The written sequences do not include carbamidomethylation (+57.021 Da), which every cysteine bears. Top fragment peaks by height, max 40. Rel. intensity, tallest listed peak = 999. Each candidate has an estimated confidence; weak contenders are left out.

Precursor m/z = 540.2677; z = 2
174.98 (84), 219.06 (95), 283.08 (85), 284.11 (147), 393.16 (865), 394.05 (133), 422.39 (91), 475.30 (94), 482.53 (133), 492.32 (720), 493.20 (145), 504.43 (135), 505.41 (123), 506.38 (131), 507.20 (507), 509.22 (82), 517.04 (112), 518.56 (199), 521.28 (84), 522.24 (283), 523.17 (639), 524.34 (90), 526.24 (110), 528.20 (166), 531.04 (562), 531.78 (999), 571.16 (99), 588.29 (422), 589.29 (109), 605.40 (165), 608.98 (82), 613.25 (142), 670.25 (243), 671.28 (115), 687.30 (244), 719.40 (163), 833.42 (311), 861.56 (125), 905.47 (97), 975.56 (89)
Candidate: DMNNLVFAR
Match probability: 0.99
Not ruled out: -
Modifications: none
Calculated mass: 1078.5230 Da
Precursor neutral mass: 1078.521 Da
Order not shown by the fragments: D1-M2, F7-A8
Peak assignments:
393.16 y3
492.32 y4
531.04 prec-H2O(2+)
588.29 b5
833.42 y7
687.30 b6
670.25 b6-NH3
605.40 y5
719.40 y6
493.20 y4 13C
394.05 y3 13C
671.28 b6-NH3 13C
589.29 b5 13C
571.16 b5-NH3
905.47 b8
219.06 a2
475.30 y4-NH3
174.98 y1

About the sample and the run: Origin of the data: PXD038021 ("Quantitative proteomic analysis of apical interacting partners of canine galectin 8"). The sample was taken from Canis lupus familiaris. Sample details: treatment: GST-galectin 8 pull-down; extract: apical biotinylation and two-step affinity purification. The protein sample was treated with trypsin for digestion. The measurements used LTQ Orbitrap Elite as the mass spectrometer and CID for fragmentation. Expect fragment mass errors of up to 0.5 m/z.